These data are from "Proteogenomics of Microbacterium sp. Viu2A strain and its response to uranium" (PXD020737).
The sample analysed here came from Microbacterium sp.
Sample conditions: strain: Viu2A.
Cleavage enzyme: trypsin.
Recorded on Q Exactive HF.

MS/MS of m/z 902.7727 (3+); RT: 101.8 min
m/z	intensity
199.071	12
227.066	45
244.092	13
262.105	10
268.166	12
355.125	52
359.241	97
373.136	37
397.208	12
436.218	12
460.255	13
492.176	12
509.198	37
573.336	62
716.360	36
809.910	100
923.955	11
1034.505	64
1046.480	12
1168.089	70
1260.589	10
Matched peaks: 359.241 (y3); 573.336 (y5); 809.910 (y15++); 373.136 (b3); 227.066 (b2-H2O); 355.125 (b3-H2O); 509.198 (b5-H2O); 244.092 (int. DQ); 268.166 (int. PGL)
Candidate: EDQPGLGYLDPVTGDRTGFDVDIAR
ID confidence: possible
Precursor neutral mass: 2705.296 Da